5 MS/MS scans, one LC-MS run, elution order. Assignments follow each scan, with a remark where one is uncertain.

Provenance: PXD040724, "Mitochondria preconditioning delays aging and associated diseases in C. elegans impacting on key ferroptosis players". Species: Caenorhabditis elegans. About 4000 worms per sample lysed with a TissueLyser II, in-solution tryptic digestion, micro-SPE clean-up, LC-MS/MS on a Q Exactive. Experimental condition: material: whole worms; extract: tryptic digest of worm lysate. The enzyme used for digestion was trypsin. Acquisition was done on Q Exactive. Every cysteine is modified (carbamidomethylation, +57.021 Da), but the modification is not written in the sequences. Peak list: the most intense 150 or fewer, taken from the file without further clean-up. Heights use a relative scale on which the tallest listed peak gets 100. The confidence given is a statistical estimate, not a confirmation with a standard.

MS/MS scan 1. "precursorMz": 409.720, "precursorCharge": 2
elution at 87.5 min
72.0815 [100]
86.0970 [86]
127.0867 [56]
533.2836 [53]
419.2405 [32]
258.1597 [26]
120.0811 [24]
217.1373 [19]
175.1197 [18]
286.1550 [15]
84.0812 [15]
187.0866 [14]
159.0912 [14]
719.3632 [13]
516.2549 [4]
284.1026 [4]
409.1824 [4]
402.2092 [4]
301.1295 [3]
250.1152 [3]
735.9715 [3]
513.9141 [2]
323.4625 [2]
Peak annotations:
86.0970,imm L/I
175.1197,y1
402.2092,y3-NH3
419.2405,y3
516.2549,y4-NH3
533.2836,y4
Proposed peptides:
#1 GNINLMR selected as M+1 | leaning
#2 GN(+0.98)INLMR | doubtful

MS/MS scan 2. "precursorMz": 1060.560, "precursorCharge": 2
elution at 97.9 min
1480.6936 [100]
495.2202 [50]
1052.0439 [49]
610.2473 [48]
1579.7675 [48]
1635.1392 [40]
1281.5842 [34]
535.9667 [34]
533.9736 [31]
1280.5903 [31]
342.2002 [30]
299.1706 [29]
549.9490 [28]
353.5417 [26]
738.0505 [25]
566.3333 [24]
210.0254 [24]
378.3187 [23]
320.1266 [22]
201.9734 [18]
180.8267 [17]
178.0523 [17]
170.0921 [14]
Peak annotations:
299.1706,internal LGQ
495.2202,y4
610.2473,y5
1280.5903,y11
1281.5842,y11 M+1
1480.6936,y13
1579.7675,y14
Proposed peptides:
#1 KLGQLVSLSEQNLVDCSTK selected as M+1 | fairly confident

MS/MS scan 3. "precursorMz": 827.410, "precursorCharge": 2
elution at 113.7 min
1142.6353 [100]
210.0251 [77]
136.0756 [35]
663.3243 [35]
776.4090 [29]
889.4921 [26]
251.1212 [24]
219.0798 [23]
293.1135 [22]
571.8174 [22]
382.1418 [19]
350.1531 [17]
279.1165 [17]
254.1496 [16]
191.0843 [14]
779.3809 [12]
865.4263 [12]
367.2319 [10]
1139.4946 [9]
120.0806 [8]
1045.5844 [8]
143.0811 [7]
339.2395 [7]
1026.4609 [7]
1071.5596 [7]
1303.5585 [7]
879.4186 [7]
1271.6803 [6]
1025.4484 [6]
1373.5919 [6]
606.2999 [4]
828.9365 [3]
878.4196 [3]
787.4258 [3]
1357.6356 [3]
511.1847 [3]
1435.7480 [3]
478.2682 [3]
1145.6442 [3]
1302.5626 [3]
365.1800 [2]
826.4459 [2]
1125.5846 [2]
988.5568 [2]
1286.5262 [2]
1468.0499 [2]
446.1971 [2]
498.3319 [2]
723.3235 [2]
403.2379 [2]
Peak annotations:
136.0756,imm Y
191.0843,a2
219.0798,b2
254.1496,internal PGV
293.1135,internal YE
367.2319,internal PGVI
382.1418,b3
511.1847,b4
571.8174,y11++
606.2999,y5
663.3243,y6
776.4090,y7
889.4921,y8
988.5568,y9
1045.5844,y10
1142.6353,y11
1271.6803,y12
Proposed peptides:
#1 SMYEPGVILGGCTLR selected as M+1 | confident

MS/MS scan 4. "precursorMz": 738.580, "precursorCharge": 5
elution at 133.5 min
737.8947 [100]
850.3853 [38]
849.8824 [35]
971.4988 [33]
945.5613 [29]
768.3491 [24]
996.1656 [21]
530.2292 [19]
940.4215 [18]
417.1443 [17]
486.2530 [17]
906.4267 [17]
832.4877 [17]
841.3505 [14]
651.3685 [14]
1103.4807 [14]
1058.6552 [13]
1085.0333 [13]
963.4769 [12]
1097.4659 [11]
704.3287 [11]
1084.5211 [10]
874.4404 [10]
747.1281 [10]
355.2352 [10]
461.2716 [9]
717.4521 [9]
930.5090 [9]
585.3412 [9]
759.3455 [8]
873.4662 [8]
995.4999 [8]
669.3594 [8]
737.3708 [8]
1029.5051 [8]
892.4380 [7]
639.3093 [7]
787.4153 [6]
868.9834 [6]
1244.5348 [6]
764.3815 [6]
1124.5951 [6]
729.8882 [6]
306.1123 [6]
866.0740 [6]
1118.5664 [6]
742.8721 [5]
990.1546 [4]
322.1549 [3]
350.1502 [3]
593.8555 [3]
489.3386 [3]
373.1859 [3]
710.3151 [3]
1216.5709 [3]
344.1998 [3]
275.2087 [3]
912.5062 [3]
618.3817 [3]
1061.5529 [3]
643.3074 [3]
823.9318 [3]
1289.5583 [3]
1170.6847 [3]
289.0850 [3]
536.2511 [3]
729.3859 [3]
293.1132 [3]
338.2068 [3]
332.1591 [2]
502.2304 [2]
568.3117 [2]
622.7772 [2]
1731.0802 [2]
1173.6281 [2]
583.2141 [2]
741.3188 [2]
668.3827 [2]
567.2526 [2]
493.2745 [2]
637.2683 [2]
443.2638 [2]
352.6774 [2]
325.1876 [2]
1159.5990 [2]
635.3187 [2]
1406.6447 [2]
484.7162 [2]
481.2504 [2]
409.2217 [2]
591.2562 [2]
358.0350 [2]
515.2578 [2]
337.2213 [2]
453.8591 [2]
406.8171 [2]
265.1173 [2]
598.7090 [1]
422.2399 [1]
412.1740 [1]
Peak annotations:
325.1876,internal PNL
337.2213,b3-H2O
338.2068,b3-NH3
355.2352,b3
443.2638,y4-H2O
461.2716,y4
515.2578,y9++
585.3412,b5-H2O
639.3093,y11++
759.3455,y13-H2O++
764.3815,y7
768.3491,y13++
823.9318,b15-H2O++
849.8824,y14++
850.3853,y14++ M+1
873.4662,b16-H2O++
874.4404,y8-H2O
892.4380,y8
906.4267,y15++
930.5090,b17-NH3++
995.4999,y26+++
1029.5051,y9
1084.5211,y19++
1124.5951,b10-H2O
1406.6447,y12
Proposed peptides:
#1 QLLFTTPNLNQHISGVILYEETFHQSTDKGEK selected as M+1 | leaning
#2 QLLFTTPNLN(+0.98)QHISGVILYEETFHQSTDKGEK | doubtful
#3 QLLFTTPN(+0.98)LNQHISGVILYEETFHQSTDKGEK | doubtful

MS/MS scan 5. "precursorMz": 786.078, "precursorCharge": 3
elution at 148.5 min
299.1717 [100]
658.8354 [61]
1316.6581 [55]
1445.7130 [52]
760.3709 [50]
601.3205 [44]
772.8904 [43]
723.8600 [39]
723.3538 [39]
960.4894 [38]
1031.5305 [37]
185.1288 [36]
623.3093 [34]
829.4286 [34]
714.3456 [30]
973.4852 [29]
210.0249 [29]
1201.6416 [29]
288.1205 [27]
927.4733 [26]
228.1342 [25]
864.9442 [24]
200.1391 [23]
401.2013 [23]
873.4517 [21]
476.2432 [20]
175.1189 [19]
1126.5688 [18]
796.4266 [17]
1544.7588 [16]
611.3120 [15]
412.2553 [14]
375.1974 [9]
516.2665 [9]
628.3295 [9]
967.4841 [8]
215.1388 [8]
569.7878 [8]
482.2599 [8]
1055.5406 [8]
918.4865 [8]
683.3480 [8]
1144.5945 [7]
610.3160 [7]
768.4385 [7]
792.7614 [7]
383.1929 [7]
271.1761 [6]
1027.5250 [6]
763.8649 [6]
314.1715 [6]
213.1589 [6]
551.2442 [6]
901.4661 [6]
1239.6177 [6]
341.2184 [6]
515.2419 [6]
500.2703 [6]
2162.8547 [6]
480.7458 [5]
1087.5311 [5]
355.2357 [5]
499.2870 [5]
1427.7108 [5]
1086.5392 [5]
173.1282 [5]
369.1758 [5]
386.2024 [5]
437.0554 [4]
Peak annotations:
175.1189,y1
185.1288,b2
200.1391,internal IN-CO
213.1589,internal LV
228.1342,internal IN
271.1761,a3
288.1205,internal SEA
299.1717,b3
314.1715,internal EAL
341.2184,internal INL
375.1974,y3
401.2013,internal LSEA
412.2553,b4
476.2432,y4
480.7458,y8++
482.2599,b5-NH3
499.2870,b5
516.2665,y9++
601.3205,y11++
610.3160,b6-H2O
611.3120,b6-NH3
623.3093,y5
628.3295,b6
658.8354,y12++
714.3456,y13-H2O++
723.3538,y13++
723.8600,y13++ M+1
760.3709,y6
772.8904,y14++
829.4286,y15++
864.9442,y16++
873.4517,y7
960.4894,y8
1031.5305,y9
1086.5392,y20++
1144.5945,y10
1201.6416,y11
1316.6581,y12
1427.7108,y13-H2O
1445.7130,y13
1544.7588,y14
Proposed peptides:
#1 AINLSEALVEN(+0.98)GLASLHFTAER | confident